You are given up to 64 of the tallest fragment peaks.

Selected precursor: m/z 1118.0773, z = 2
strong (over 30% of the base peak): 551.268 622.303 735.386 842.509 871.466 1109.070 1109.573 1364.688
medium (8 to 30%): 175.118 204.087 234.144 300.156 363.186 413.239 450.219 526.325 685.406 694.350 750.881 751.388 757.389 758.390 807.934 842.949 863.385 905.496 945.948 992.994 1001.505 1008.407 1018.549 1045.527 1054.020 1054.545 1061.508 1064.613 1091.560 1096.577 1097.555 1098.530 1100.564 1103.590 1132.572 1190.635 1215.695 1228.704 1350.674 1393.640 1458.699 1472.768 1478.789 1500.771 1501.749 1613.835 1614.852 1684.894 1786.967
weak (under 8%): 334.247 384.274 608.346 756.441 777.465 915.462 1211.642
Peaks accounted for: 234.144 is y2 +SK; 363.186 is y3 +E; 450.219 is y4 +S; 551.268 is y5 +T; 622.303 is y6 +A; 735.386 is y7 +L; 905.496 is y9 +GI; 1103.590 is y11 +PT; 1190.635 is y12 +S; 1364.688 is y14 +SS; 384.274 is b3 +RKV; 685.406 is b6 +TAE; 756.441 is b7 +A; 871.466 is b8 +D; 1045.527 is b10 +SS; 1132.572 is b11 +S; 694.350 is b14 2+ +PTG; 1500.771 is b15 +I; 750.881 is b15 2+; 1613.835 is b16 +L; 1684.894 is b17 +A; 842.949 is b17 2+; 1001.505 is b20 2+ +TSE; 992.994 is b20-NH3 2+; 1472.768 is a15; 1109.070 is precursor-H2O 2+; 1109.573 is precursor-NH3 2+; 751.388 is b15 2+ isotope; 1614.852 is b16 isotope
Hits:
1) RKVTAEADSSSPTGILATSESK, probability 99%
Modified residues: none
Monoisotopic mass: 2234.1390 Da
Explained intensity: 58%
Protein match: Shootin-1 (SHTN1, A0MZ66)
Species: Homo sapiens
Residues whose order the peaks leave open: R1-V3, T4-E6, P12-T13, S21-K22

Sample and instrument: Species listed for the study: Homo sapiens and Mus musculus. The digesting enzyme was trypsin. Instrument for these spectra: Q Exactive.